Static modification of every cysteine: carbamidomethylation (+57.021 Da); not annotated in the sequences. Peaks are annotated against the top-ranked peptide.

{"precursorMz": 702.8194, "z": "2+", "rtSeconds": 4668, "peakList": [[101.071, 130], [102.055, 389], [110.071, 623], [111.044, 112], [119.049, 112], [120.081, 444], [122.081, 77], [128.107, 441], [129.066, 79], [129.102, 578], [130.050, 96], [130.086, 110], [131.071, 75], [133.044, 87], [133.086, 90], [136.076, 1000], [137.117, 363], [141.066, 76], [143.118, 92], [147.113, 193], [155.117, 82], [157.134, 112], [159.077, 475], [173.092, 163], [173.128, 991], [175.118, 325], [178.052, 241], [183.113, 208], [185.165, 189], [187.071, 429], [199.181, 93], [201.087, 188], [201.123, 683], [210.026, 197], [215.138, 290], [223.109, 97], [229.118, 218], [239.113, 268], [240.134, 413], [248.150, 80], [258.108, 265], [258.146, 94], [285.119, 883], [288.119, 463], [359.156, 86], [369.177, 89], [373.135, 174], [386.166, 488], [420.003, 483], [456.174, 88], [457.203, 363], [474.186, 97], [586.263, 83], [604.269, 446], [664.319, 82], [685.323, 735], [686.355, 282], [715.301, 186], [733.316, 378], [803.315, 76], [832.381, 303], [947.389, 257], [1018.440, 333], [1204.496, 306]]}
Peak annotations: 285.119 -> y2 +HE, 386.166 -> y3 +T, 457.203 -> y4 +A, 604.269 -> y5 +F, 733.316 -> y6 +E, 832.381 -> y7 +V, 1018.440 -> y9 +AD, 1204.496 -> y11 +GE, 201.123 -> b2 +VT, 258.146 -> b3 +G, 130.050 -> y1-H2O, 586.263 -> y5-H2O, 715.301 -> y6-H2O, 183.113 -> b2-H2O, 240.134 -> b3-H2O, 369.177 -> b4-H2O, 173.128 -> a2, 141.066 -> int(TG-H2O), 159.077 -> int(TG), 173.092 -> int(AT), 187.071 -> int(GE), 201.087 -> int(EA), 229.118 -> int(VE), 239.113 -> int(TH), 258.108 -> int(GEA), 288.119 -> int(TGE), 359.156 -> int(TGEA), 373.135 -> int(GEAD), 102.055 -> imm. E, 110.071 -> imm. H, 120.081 -> imm. F
Possible peptides:
- VTGEADVEFATHE: 99%
Modifications: none
Elemental formula: C60H89N15O24
Calculated monoisotopic mass: 1403.6205 Da
Precursor error: +2.7 ppm
Cleavages seen: 9 of 12

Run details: Taxonomy: Homo sapiens. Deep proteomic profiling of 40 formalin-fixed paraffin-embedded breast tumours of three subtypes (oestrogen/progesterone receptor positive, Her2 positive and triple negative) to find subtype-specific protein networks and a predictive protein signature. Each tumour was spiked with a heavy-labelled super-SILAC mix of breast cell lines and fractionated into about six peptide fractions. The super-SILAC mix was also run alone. Conditions of this sample: material: breast tumour tissue (FFPE) spiked with super-SILAC mix. The peptide ions were fragmented by HCD.